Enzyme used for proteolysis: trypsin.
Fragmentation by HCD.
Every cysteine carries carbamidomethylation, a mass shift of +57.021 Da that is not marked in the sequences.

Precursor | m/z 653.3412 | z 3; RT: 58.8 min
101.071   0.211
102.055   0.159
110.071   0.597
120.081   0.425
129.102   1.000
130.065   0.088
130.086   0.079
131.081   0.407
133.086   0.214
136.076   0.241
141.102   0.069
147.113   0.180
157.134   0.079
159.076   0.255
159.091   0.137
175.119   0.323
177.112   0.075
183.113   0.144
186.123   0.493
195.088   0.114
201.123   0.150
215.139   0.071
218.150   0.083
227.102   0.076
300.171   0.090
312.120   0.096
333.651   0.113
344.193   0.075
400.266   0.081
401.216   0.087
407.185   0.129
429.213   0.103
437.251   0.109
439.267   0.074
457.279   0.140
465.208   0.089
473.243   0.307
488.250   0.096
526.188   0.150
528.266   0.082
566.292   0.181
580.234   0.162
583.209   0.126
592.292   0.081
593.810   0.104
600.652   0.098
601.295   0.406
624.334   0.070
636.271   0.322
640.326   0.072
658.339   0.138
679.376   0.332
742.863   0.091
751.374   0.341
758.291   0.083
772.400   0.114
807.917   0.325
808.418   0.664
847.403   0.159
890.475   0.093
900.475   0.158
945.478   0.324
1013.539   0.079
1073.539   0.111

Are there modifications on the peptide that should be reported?
No, nothing to report.

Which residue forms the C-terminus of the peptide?
Arginine, R.

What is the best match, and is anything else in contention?
SAGKLWELQHEIEVYR - 0.99

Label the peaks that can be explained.
Q immonium 101.071
E immonium 102.055
H immonium 110.071
a(2) 131.081
Y immonium 136.076
b(2) 159.076
W immonium 159.091
y(1) 175.119
int GK 186.123
int LW 300.171
b(4) 344.193
int LWE 429.213
y(3) 437.251
b(5)-H2O 439.267
b(5) 457.279
y(7)^2+ 473.243
y(8)-H2O^2+ 528.266
y(4) 566.292
y(9)^2+ 593.810
y(14)^3+ 600.652
y(15)^3+ 624.334
b(11)^2+ 640.326
y(10)^2+ 658.339
y(5) 679.376
y(11)-NH3^2+ 742.863
y(11)^2+ 751.374
b(7) 772.400
y(12)^2+ 807.917
y(6) 808.418
y(14)^2+ 900.475
y(7) 945.478
b(9) 1013.539
y(8) 1073.539